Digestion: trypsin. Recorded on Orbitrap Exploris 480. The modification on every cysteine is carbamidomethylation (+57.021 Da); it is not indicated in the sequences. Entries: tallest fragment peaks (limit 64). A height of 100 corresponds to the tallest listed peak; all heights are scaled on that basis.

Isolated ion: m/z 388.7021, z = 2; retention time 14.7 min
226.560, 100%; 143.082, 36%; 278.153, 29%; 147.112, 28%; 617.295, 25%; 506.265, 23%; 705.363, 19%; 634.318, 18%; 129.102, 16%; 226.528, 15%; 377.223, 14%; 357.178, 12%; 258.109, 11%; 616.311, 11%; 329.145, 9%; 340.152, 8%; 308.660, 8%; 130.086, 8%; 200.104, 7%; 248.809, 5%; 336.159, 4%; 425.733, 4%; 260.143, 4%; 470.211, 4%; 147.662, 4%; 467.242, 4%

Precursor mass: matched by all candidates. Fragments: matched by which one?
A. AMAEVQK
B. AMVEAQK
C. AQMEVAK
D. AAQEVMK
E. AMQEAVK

D, i.e. AAQEVMK.

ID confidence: high
Assigned peaks: 129.102 is y1-18, 130.086 is y1-17, 143.082 is b2, 147.112 is y1, 200.104 is AQ internal, 258.109 is QE internal, 260.143 is y2-18, 278.153 is y2, 308.660 is y5-18^2, 329.145 is AQE internal, 357.178 is QEV internal, 377.223 is y3, 506.265 is y4, 616.311 is y5-18, 617.295 is y5-17, 634.318 is y5, 705.363 is y6